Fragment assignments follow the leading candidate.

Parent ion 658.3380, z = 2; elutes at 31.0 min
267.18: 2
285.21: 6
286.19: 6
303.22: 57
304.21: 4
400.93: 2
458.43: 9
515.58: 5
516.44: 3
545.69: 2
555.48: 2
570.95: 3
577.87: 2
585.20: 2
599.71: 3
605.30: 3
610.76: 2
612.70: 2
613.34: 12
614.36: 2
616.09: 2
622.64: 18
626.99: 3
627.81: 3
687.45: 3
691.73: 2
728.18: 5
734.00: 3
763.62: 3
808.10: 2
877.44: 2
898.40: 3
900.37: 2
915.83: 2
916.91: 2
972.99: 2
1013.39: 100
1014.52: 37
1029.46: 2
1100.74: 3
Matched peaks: 303.22 = y2 +QR, 687.45 = y5 +RLD, 458.43 = y7^2 +VE, 1013.39 = b8, 285.21 = y2-H2O, 1014.52 = b8 13C
Likeliest peptide: [Carbamidomethyl]-VEDVERLDQR
Estimated confidence: favoured, 70%
Other candidates: something else, outside chance, 30%

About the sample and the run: Sampled organism(s): Mus musculus. The study maps proteins that bind the cardiac ryanodine receptor RyR2 in mouse ventricles and asks how phosphorylation at serine 2814 changes these interactions. Wild-type ventricular lysates were pulled down with anti-RyR2 antibody, IgG isotype control or beads only. Parallel anti-RyR2 pull-downs were done from wild-type, S2814A (non-phosphorylatable) and S2814D (phosphomimetic) knock-in mice. Protease for the digest: trypsin. Instrument and fragmentation method: LTQ Orbitrap Discovery, CID. Expect fragment mass errors of up to 0.5 m/z.